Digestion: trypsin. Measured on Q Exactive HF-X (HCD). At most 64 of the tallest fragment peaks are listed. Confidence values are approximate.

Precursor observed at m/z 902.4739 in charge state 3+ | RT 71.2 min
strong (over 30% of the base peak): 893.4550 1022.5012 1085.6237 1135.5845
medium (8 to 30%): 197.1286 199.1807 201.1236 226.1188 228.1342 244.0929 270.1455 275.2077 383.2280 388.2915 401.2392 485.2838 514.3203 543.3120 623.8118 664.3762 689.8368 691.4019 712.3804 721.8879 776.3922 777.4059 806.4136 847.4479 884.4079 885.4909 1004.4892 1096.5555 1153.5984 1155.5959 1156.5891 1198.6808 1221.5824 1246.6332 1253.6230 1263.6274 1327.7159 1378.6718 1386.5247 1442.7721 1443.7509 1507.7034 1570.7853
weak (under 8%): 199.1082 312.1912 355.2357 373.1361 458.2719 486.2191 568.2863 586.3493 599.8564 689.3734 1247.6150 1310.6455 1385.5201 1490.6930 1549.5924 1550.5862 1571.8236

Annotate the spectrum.
m/z 275.21: y2+
m/z 388.29: y3+
m/z 691.40: y6+
m/z 806.41: y7+
m/z 893.46: y8+
m/z 1022.50: y9+
m/z 1135.58: y10+
m/z 568.29: y10++
m/z 1263.63: y11+
m/z 1378.67: y12+
m/z 689.84: y12++
m/z 1507.70: y13+
m/z 1096.56: y19++
m/z 201.12: b2+
m/z 401.24: b4+
m/z 514.32: b5+
m/z 1085.62: b10+
m/z 543.31: b10++
m/z 599.86: b11++
m/z 664.38: b12++
m/z 1442.77: b13+
m/z 721.89: b13++
m/z 586.35: y5-H2O+
m/z 1004.49: y9-H2O+
m/z 1246.63: y11-NH3+
m/z 623.81: y11-NH3++
m/z 1490.69: y13-NH3+
m/z 270.15: b3-H2O+
m/z 383.23: b4-H2O+
m/z 777.41: b14-NH3++
m/z 228.13: internal LN
m/z 244.09: internal DQ
m/z 373.14: internal EDQ
m/z 486.22: internal LEDQ

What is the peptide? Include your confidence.
LSSLLKESLNLEDQIESDSSELKK 99%

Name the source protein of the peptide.
Kinetochore protein Nuf2 (Nuf2, Q99P69), residues 310 to 333.